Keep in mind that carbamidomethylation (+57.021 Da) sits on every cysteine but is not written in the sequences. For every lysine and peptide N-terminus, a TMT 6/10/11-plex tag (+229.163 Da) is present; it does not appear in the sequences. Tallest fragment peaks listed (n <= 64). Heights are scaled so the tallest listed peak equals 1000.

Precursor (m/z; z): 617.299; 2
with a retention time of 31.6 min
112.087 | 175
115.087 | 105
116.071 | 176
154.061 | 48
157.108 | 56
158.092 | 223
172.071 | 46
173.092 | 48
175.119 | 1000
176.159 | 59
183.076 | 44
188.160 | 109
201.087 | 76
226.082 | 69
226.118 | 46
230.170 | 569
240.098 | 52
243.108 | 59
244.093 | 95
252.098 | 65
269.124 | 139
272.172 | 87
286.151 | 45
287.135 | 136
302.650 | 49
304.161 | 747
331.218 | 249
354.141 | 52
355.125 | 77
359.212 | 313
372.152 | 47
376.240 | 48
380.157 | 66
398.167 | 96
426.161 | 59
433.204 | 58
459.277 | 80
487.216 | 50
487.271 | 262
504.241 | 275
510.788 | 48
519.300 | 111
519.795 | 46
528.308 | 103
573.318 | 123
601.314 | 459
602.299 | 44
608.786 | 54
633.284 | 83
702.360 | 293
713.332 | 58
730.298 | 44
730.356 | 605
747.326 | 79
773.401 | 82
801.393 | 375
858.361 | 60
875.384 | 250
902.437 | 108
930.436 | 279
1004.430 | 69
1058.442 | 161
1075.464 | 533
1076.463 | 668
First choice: EQNEAEER (secure, 99%)
Molecular formula: C46[13C]4H81N14[15N]O21 | Bonds covered: 7 of 7 | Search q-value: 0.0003 | Protein: Zinc finger protein 638 (ZNF638, Q14966) | Location: 1968-1975 | Species: Homo sapiens | Order not shown by the fragments: none
Peak labels:
112.087,R-NH3 immonium
157.108,y1-H2O
158.092,y1-NH3
173.092,int EA-CO
175.119,y1
183.076,int EA-H2O
201.087,int EA
226.082,int NE-H2O
230.170,cleaved tag
243.108,int QN
244.093,int NE
286.151,y2-H2O
287.135,y2-NH3
304.161,y2
331.218,a1
354.141,int QNE-H2O
359.212,b1
372.152,int QNE
433.204,y3
459.277,a2
487.216,y4-NH3
487.271,b2
504.241,y4
573.318,a3
601.314,b3
608.786,precursor-NH3^2
633.284,y5
702.360,a4
713.332,b4-NH3
730.298,y6-NH3
730.356,b4
747.326,y6
773.401,a5
801.393,b5
858.361,y7-NH3
875.384,y7
902.437,a6
930.436,b6

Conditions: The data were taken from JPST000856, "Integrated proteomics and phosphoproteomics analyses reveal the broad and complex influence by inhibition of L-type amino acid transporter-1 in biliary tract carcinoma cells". This sample is of Homo sapiens origin. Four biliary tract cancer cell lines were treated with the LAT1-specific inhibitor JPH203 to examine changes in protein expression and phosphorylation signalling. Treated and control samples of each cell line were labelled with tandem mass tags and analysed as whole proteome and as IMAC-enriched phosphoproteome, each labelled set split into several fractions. The sample: strain: KKU-213; material: biliary tract cancer cells; extract: whole proteome. enzyme=trypsin. Instrument | Q Exactive.